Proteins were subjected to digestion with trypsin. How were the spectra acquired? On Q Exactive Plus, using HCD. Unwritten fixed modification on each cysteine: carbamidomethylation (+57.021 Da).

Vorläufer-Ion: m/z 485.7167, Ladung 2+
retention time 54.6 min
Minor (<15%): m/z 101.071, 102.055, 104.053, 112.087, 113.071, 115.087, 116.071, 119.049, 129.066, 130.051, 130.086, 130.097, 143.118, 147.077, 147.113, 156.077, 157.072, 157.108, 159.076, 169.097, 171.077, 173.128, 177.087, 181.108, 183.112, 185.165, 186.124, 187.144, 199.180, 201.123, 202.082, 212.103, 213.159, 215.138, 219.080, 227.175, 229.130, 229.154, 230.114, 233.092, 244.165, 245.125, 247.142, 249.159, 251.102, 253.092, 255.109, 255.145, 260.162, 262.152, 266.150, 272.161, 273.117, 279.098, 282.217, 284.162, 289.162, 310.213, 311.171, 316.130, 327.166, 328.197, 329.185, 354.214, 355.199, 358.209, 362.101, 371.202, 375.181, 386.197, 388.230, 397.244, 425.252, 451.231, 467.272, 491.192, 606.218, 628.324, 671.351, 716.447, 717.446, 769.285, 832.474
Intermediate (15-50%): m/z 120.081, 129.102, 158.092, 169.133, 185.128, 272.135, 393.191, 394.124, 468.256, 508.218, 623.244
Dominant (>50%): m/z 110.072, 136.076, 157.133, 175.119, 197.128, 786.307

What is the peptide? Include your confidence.
ALYDDMSR (0.99)

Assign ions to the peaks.
104.053 is immonium M | 112.087 is immonium R-NH3 | 136.076 is immonium Y | 157.108 is y1-H2O | 157.133 is a2 | 158.092 is y1-NH3 | 175.119 is y1 | 185.128 is b2 | 219.080 is internal MS | 245.125 is y2-NH3 | 251.102 is internal YD-CO | 262.152 is y2 | 279.098 is internal YD | 362.101 is internal DDM | 375.181 is y3-H2O | 393.191 is y3 | 394.124 is internal YDD | 491.192 is y4-NH3 | 508.218 is y4 | 606.218 is y5-NH3 | 623.244 is y5 | 769.285 is y6-NH3 | 786.307 is y6

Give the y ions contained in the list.
y1, y2, y3, y4, y5 and y6.

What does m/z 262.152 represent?
The ion y2 gives the peak at m/z 262.152; it corresponds to the last 2 residues (SR), charge 1+.

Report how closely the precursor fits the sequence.
The calculated m/z equals 485.7186; accordingly, the error equals -3.8 ppm.